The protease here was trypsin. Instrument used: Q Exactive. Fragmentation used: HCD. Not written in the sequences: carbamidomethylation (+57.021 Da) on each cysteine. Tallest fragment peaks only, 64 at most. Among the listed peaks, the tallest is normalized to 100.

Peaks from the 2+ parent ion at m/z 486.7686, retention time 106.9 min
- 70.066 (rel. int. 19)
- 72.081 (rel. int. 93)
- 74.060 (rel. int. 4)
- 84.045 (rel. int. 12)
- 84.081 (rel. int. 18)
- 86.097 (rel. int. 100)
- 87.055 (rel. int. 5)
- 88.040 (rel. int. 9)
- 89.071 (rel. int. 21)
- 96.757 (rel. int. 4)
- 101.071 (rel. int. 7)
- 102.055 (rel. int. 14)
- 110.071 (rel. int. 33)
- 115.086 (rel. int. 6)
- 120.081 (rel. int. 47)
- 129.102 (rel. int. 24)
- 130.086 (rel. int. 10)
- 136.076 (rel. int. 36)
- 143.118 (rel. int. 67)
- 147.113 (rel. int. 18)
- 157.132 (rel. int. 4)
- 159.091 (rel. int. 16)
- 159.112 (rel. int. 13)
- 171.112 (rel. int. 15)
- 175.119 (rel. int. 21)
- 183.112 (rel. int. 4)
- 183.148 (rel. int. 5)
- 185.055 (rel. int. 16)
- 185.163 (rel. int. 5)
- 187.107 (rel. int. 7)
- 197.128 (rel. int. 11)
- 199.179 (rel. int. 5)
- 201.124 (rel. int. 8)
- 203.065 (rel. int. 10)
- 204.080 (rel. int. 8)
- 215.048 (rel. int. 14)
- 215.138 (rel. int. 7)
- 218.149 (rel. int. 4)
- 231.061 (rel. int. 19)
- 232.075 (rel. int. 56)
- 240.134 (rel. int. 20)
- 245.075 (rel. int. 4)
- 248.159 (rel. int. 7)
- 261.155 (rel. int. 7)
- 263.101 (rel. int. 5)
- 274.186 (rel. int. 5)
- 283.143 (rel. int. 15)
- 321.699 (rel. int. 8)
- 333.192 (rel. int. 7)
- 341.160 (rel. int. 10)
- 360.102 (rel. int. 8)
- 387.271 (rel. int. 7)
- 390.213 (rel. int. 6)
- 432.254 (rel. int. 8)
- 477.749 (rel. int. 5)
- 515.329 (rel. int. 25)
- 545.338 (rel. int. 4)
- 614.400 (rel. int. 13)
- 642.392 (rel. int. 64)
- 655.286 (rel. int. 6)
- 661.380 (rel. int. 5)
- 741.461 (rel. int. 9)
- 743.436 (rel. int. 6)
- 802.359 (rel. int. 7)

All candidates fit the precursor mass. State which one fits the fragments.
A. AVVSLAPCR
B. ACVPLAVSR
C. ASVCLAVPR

Answer: B (ACVPLAVSR).

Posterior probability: 0.99
Ions assigned:
m/z 86.097: immonium L/I
m/z 72.081: immonium V
m/z 642.392: y6
m/z 232.075: b2
m/z 175.119: y1
m/z 70.066: immonium P
m/z 741.461: y7
m/z 321.699: y6^2
m/z 204.080: a2
m/z 432.254: y4
m/z 545.338: y5
Looks chimeric with: DDEVQIVR (2+, m/z 487.25): b2 231.061, y2 274.186, b3 360.102, y3 387.271, y4 515.329, y5 614.400, y6 743.436